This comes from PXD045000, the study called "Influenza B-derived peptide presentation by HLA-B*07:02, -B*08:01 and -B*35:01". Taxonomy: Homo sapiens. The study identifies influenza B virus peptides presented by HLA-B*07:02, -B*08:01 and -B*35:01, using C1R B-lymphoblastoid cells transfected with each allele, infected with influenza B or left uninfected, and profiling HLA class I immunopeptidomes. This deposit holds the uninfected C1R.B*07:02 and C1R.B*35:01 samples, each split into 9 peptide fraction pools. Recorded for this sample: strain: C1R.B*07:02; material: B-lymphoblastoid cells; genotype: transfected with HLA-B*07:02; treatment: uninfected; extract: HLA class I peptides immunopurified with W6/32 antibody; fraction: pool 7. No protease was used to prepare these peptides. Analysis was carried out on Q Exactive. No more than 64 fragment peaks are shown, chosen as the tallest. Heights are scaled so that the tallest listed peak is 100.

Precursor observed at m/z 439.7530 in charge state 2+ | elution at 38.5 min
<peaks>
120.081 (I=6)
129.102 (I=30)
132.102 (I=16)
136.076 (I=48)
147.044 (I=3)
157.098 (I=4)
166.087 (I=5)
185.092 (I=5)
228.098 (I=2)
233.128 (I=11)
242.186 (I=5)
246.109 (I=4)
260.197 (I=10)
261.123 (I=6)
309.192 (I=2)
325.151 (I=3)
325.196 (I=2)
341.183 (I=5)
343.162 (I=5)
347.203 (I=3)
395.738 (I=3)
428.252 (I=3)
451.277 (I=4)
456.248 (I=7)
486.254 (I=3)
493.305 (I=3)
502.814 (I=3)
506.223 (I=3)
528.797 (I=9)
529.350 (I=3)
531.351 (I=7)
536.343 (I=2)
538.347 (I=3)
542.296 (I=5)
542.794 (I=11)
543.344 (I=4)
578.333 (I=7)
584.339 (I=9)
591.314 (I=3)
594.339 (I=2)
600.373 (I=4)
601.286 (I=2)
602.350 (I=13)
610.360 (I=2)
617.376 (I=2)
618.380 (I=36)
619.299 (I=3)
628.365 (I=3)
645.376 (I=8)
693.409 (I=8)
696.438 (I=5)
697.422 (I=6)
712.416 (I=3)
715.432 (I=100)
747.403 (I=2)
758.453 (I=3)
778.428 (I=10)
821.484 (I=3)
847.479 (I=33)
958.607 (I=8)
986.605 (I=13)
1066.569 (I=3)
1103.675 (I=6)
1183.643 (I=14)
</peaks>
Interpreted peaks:
y1: 132.102
imm Y: 136.076
int. PS-CO: 157.098
int. PS: 185.092
int. SGT-H2O: 228.098
a2: 233.128
y2-H2O: 242.186
int. SGT: 246.109
y2: 260.197
b2: 261.123
int. PSGT: 343.162
b5: 506.223
y5: 531.351
int. PSGTLK: 584.339
a6: 591.314
y6-H2O: 600.373
y6: 618.380
b6: 619.299
y7-H2O: 697.422
y7: 715.432
b7: 747.403
Putative peptide: YPSGTLKL
Chance of being right: 99%
Precursor error: +0.6 ppm | Bonds covered: 6 of 7 | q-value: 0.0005 | Protein match: Protein ELYS (AHCTF1, Q8WYP5) | Protein positions: 1546-1553 | Taxon: Homo sapiens | Precursor neutral mass: 877.491 Da